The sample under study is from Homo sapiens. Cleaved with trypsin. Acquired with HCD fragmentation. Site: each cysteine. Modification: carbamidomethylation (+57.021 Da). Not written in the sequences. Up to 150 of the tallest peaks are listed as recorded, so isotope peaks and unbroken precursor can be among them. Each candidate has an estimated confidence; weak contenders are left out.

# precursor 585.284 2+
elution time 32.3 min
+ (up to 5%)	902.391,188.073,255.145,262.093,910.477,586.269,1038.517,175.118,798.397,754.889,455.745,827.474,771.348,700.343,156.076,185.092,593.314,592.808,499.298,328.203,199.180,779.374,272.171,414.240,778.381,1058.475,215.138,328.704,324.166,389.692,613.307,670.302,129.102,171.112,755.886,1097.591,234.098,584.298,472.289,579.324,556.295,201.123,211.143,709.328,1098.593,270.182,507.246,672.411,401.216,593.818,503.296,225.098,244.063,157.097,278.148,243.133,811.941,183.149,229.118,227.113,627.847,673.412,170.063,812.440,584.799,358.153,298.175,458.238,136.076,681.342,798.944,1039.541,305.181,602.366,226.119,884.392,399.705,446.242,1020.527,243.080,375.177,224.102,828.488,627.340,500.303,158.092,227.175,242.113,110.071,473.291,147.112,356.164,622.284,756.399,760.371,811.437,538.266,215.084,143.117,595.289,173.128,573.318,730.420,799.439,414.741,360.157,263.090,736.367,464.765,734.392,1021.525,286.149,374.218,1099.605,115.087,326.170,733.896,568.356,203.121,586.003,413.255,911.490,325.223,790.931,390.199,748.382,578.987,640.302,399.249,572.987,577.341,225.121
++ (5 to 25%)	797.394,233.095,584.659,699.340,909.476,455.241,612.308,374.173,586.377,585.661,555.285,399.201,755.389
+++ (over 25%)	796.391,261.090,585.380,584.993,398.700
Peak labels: [(796.39, "y8"), (261.09, "b2"), (398.70, "y8^2"), (797.39, "y8 M+1"), (233.10, "a2"), (699.34, "y7"), (909.48, "y9"), (455.24, "y9^2"), (612.31, "y6"), (374.17, "b3"), (555.29, "y5"), (399.20, "y8^2 M+1"), (262.09, "b2 M+1"), (910.48, "y9 M+1"), (1038.52, "y10"), (175.12, "y1"), (798.40, "y8 M+2"), (455.75, "y9^2 M+1"), (700.34, "y7 M+1"), (185.09, "int(PS)"), (778.38, "y8-H2O"), (215.14, "int(EL-CO)"), (389.69, "y8-H2O^2"), (613.31, "y6 M+1"), (234.10, "a2 M+1"), (211.14, "int(LP)"), (401.22, "y3"), (157.10, "int(PS-CO)"), (278.15, "y5^2"), (243.13, "int(EL)"), (183.15, "int(LP-CO)"), (298.18, "int(LPS)"), (458.24, "y4"), (399.71, "y8^2 M+2"), (243.08, "b2-H2O"), (375.18, "b3 M+1"), (224.10, "int(PSG-H2O)"), (158.09, "y1-NH3"), (242.11, "int(PSG)"), (356.16, "b3-H2O"), (538.27, "y5-NH3"), (286.15, "y2-H2O"), (225.12, "int(EL-H2O)")]
Shortlist: {"MELPSGPGPER": 0.95}
Source protein: Lipid droplet-regulating VLDL assembly factor AUP1 (AUP1, Q9Y679); Position in protein: 1-11; Neutral mass: 1168.553 Da; Residues the ladder does not order: P9-E10